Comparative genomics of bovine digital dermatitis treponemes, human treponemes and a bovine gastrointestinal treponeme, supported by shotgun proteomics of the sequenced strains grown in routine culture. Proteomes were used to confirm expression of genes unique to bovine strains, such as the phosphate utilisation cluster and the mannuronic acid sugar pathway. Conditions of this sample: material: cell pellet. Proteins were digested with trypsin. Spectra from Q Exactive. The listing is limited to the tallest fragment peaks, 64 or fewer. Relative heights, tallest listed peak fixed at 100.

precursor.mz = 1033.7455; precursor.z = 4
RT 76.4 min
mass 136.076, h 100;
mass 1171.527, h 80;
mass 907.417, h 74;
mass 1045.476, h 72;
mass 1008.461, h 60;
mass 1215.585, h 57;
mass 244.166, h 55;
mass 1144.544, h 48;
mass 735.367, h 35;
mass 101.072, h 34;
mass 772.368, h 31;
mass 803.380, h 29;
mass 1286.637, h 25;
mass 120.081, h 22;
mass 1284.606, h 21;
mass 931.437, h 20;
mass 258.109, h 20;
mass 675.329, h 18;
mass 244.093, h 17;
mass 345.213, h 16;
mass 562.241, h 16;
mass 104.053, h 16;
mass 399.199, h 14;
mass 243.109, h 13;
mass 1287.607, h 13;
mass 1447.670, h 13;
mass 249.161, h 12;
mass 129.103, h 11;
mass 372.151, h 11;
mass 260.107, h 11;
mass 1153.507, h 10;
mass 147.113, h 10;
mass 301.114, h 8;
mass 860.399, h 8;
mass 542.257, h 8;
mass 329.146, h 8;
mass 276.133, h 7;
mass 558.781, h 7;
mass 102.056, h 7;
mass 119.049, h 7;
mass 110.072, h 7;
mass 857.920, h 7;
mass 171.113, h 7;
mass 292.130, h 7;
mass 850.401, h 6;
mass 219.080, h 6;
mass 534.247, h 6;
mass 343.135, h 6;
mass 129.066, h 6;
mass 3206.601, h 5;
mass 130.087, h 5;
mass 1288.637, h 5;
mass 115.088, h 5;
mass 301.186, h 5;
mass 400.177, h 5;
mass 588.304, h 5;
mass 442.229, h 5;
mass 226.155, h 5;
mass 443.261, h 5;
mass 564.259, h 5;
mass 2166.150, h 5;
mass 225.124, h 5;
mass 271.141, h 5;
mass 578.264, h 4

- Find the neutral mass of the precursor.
  Neutral mass = 4 × (m/z − 1.00728) = 4130.953 Da.

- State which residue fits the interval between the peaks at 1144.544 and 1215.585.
  The difference is 71.041, which corresponds to alanine (A), residue mass 71.037.

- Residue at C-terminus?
  K = lysine.

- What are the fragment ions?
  {"147.113": "y1 +K", "244.166": "y2 +P", "345.213": "y3 +T", "588.304": "y5 +QD", "735.367": "y6 +F", "850.401": "y7 +D", "907.417": "y8 +G", "1008.461": "y9 +T", "1171.527": "y10 +Y", "1284.606": "y11 +L", "1447.670": "y12 +Y", "1153.507": "y20^2", "562.241": "b5", "675.329": "b6 +I", "803.380": "b7 +Q", "860.399": "b8 +G", "931.437": "b9 +A", "1045.476": "b10 +N", "1144.544": "b11 +V", "1215.585": "b12 +A", "1286.637": "b13 +A", "772.368": "b15^2 +QE", "129.103": "y1-H2O", "130.087": "y1-NH3", "226.155": "y2-H2O", "442.229": "y4-H2O", "564.259": "b11-NH3^2", "534.247": "a5", "129.066": "int GA", "171.113": "int VA", "243.109": "int GAN", "244.093": "int NE", "258.109": "int QE", "260.107": "int MQ", "271.141": "int AAQ", "276.133": "int FQ", "292.130": "int QY", "301.114": "int GNE", "329.146": "int AQE", "372.151": "int AGNE", "101.072": "Q immonium", "102.056": "E immonium", "104.053": "M immonium", "110.072": "H immonium", "120.081": "F immonium", "136.076": "Y immonium"}

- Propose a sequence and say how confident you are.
  FGHGYIQGANVAAQELGLAGNEIDMQYLYTGDFQDTPK, probability 99%

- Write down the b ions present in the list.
  b5, b6, b7, b8, b9, b10, b11, b12, b13 and b15.

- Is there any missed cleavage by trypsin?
  No, none.